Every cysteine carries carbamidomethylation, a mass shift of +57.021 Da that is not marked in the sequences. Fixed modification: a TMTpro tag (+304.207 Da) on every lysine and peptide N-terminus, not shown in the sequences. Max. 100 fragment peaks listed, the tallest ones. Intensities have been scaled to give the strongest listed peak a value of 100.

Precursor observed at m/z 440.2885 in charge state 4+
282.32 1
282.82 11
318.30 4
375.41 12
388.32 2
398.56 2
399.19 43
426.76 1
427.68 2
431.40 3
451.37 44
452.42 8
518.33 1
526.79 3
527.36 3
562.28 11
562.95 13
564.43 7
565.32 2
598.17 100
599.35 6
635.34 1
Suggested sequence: SGLEKAIK (confidence 0.98)
Precursor mass error: +0.9 ppm
Bonds covered: 3 of 7
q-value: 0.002
Protein match: Activating signal cointegrator 1 (Trip4, Q9QXN3)
Measured neutral mass: 1757.125 Da
Stretches of unproven order: S1-K5
Marked peaks: 282.82: y2++, 318.30: y3++, 451.37: y1, 452.42: y1 isotope, 562.28: b3 or b5++, 564.43: y2, 565.32: y2 isotope, 598.17: b6++

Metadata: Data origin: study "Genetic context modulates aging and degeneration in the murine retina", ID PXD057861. Taxon: Mus musculus. Conditions of this sample: material: retina; mixed conditions: nine mouse strains at 4, 12 and 18 months, both sexes, plus pooled carrier channel. Proteins were subjected to digestion with trypsin. Instrument: Orbitrap Eclipse; fragmentation: CID. Expect fragment mass errors of up to 0.5 m/z.